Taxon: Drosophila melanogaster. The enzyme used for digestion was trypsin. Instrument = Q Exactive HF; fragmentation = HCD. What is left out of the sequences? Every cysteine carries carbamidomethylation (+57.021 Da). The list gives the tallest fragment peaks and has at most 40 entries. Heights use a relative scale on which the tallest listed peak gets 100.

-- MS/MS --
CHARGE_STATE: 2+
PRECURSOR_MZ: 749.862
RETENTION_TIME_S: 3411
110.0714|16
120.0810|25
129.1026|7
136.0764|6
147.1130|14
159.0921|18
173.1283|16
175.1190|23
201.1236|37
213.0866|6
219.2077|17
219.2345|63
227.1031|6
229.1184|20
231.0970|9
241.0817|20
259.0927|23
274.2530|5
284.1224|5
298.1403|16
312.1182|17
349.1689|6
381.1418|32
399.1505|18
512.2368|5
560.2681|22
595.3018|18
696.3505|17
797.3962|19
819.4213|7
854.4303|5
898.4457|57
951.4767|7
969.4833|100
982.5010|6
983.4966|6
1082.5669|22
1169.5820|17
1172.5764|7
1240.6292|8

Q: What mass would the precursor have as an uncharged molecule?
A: 1497.709 Da [(m/z − 1.00728) × 2].

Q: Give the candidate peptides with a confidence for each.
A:
1) EEASIATTTFCLR - 99%

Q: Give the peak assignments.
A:
* 969.4833 = y8
* 898.4457 = y7
* 201.1236 = internal SI
* 120.0810 = immonium F
* 259.0927 = b2
* 175.1190 = y1
* 1082.5669 = y9
* 241.0817 = b2-H2O
* 797.3962 = y6
* 399.1505 = b4-H2O
* 595.3018 = y4
* 312.1182 = b3-H2O
* 696.3505 = y5
* 173.1283 = internal SI-CO
* 231.0970 = a2
* 1240.6292 = y11
* 951.4767 = y8-H2O
* 512.2368 = b5-H2O

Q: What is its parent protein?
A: Ryanodine receptor (RyR, Q24498), residues 304 to 316.

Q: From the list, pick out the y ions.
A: y1, y4, y5, y6, y7, y8, y9 and y11.

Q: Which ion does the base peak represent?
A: That's y8 at m/z 969.4833, in other words the last 8 residues (ATTTFCLR), charge 1+.